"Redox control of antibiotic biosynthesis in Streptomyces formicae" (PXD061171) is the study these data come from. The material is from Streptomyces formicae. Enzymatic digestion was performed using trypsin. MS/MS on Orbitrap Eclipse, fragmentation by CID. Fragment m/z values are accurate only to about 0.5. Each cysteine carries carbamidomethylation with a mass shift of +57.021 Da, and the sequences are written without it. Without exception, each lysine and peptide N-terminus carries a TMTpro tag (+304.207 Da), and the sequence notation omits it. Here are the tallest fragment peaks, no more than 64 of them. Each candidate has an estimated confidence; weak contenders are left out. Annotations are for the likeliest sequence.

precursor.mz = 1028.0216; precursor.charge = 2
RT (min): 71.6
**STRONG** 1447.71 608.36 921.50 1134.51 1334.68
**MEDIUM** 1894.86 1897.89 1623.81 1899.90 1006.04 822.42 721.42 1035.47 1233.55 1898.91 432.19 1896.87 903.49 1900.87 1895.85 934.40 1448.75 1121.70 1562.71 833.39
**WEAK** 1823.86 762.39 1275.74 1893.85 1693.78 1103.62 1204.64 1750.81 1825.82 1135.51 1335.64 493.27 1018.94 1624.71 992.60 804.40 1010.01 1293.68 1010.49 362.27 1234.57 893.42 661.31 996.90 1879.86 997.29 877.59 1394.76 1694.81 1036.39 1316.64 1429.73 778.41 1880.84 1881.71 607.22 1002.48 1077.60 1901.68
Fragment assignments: 432.19 y_4, 661.31 y_6, 762.39 y_7, 833.39 y_8, 934.40 y_9, 1035.47 y_10, 1134.51 y_11, 1233.55 y_12, 1334.68 y_13, 1447.71 y_14, 1562.71 y_15, 1693.78 y_16, 362.27 b_1, 493.27 b_2, 608.36 b_3, 721.42 b_4, 822.42 b_5, 921.50 b_6, 1121.70 b_8, 1293.68 b_10, 1394.76 b_11, 1623.81 b_13, 1694.81 b_14, 1823.86 b_15, 1316.64 y_13-H2O, 1429.73 y_14-H2O, 804.40 b_5-H2O, 903.49 b_6-H2O, 1002.48 b_7-H2O, 1103.62 b_8-H2O, 1204.64 b_9-H2O, 1275.74 b_10-H2O, 893.42 a_6, 992.60 a_7, 1018.94 p-H2O^2, 1036.39 y_10 M+1, 1135.51 y_11 M+1, 1234.57 y_12 M+1, 1335.64 y_13 M+1, 1448.75 y_14 M+1, 1624.71 b_13 M+1
Plausible peptides: {"GMDITVVTTATNDAEGR": "very strong, 99%"}
Elemental formula: C78[13C]7H144N22[15N]2O32S
Precursor mass error: +0.6 ppm
Explained intensity: 72%
Backbone bonds with an ion: 14 of 16
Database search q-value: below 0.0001
Residues whose order the peaks leave open: N12-D13, G16-R17